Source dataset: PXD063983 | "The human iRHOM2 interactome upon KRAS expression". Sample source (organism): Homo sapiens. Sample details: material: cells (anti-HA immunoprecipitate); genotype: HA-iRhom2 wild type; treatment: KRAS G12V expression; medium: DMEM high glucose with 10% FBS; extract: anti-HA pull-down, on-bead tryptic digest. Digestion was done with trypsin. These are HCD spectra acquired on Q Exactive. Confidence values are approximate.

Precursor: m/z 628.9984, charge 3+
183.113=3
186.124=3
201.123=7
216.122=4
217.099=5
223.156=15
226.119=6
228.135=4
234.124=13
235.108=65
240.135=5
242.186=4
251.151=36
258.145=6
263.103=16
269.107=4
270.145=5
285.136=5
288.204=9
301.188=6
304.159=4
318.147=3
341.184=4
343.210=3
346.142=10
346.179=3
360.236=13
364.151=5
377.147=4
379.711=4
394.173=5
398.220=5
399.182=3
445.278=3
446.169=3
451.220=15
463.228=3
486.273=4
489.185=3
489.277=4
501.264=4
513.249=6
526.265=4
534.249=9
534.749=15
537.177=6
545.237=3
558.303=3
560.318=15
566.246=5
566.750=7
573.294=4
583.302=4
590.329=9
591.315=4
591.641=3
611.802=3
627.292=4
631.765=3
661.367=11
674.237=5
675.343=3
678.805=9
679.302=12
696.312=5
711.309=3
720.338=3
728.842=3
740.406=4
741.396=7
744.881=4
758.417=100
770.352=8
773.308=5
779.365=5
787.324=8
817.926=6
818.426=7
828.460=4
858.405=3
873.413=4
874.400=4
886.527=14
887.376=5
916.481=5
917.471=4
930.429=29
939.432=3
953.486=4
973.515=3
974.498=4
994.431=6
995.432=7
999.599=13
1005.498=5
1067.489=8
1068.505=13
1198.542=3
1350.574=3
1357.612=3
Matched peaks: 360.236 y3 +GKR, 489.277 y4 +E, 590.329 y5 +T, 661.367 y6 +A, 758.417 y7 +P, 379.711 y7(2+), 886.527 y8 +K, 999.599 y9 +L, 817.926 y14(2+), 251.151 b2 +LH, 398.220 b3 +F, 513.249 b4 +D, 627.292 b5 +N, 787.324 b6 +C(cam), 343.210 y3-17, 573.294 y5-17, 740.406 y7-18, 741.396 y7-17, 223.156 a2, 270.145 internal-PAT, 377.147 internal-FDN, 537.177 internal-FDNC(cam), 818.426 y14(2+) M+1
Candidates, best first:
1. LHFDNC(cam)VLKPATEGKR	near certain, 99%
Bond coverage: 12 of 15
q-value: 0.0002
From protein: ATPase family AAA domain-containing protein 3B (ATAD3B, Q5T9A4)
Species: Homo sapiens
Order not shown by the fragments: L1-H2, G14-R16